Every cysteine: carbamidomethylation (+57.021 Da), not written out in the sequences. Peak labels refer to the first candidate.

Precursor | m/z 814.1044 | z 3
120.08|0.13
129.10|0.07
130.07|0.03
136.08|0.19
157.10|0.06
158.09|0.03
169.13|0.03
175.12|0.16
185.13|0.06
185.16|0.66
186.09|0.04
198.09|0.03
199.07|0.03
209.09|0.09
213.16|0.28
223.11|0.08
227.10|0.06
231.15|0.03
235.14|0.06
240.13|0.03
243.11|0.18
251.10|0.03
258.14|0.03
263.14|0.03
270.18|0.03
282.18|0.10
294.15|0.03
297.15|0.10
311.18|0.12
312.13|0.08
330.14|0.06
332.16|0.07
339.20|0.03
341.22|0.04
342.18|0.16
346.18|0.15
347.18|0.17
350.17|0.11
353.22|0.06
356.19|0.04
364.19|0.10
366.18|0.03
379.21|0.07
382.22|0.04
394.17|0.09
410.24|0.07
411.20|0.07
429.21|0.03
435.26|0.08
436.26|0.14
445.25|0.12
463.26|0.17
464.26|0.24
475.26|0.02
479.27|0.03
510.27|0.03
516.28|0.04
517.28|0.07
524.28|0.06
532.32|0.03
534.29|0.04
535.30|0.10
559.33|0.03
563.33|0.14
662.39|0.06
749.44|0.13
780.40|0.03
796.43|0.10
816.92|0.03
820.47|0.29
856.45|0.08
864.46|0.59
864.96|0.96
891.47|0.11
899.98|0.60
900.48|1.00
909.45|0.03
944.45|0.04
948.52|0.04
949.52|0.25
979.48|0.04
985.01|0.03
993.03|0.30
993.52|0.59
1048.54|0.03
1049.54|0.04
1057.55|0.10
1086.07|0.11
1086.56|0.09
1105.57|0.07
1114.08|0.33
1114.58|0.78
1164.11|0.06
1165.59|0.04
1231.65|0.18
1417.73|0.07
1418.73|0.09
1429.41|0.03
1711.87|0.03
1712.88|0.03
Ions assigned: y1 at 175.12, y3 at 379.21, y5 at 563.33, y6 at 662.39, y7 at 749.44, y8 at 820.47, y9 at 948.52, y11 at 1231.65, y12 at 1417.73, y15^2 at 864.46, y16^2 at 899.98, y17^2 at 949.52, y18^2 at 993.03, y19^2 at 1057.55, y20^2 at 1086.07, y21^2 at 1114.58, y22^2 at 1164.11, b2 at 213.16, b3 at 270.18, y1-17 at 158.09, y4-17 at 475.26, y16-17^2 at 891.47, y19-18^2 at 1048.54, y21-18^2 at 1105.57, a2 at 185.16, internal-VG-28 at 129.10, internal-VG at 157.10, internal-AL at 185.13, internal-SVA-18 at 240.13, internal-SVA at 258.14, internal-VALG at 341.22, Imm-F at 120.08, y15^2 M+1 at 864.96, y16^2 M+1 at 900.48, y12 M+1 at 1418.73
Ranked matches:
1. IVGGQ(+0.98)SVAPGRWPWQASVALGFR: 0.75
2. IVGGQSVAPGRWPWQ(+0.98)ASVALGFR: 0.10
3. IVGGQSVAPGRWPWQASVALGFR isolated at M+1: 0.10
Protein: Transmembrane protease serine 5 (TMPRSS5, Q9H3S3)
Precursor neutral mass: 2439.291 Da

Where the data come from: Derived from Homo sapiens. Protease: trypsin. Fragmentation method: HCD.